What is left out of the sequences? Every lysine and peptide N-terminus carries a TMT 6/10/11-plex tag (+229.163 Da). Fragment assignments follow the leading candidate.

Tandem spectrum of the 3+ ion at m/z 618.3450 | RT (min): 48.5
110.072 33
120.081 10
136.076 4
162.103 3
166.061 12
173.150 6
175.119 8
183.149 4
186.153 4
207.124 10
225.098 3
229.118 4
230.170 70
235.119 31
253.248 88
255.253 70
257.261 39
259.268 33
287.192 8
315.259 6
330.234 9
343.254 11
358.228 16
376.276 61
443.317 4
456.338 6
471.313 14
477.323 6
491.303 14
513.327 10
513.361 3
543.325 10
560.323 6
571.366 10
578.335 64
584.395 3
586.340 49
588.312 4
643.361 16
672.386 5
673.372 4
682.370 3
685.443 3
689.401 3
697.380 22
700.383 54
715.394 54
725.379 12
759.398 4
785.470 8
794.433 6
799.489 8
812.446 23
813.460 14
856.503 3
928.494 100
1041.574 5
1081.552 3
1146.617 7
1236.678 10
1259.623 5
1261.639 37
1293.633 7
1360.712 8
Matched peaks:
110.072 → immonium H
207.124 → internal PH-CO
225.098 → internal HS
229.118 → internal LD
230.170 → intact tag
235.119 → internal PH
287.192 → b1
330.234 → a2
358.228 → b2
376.276 → y1
443.317 → a3
471.313 → b3
491.303 → y2
560.323 → y3-H2O
578.335 → y3
586.340 → b4
643.361 → b5
672.386 → a6
682.370 → b6-H2O
697.380 → y4-H2O
700.383 → b6
715.394 → y4
785.470 → a7
794.433 → y5-H2O
812.446 → y5
813.460 → b7
928.494 → b8
1041.574 → b9
Hits:
1. GALDGGLDIPHSDK [firm]
Elemental formula: C75[13C]8H135N19[15N]2O26 | Intensity explained: 60% | Observed mass: 1852.013 Da

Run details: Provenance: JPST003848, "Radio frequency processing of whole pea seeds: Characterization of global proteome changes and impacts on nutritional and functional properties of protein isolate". The sample was obtained from Lathyrus oleraceus subsp. oleraceus. Sample details: material: seed protein isolate. Enzyme: trypsin. MS used: Q Exactive.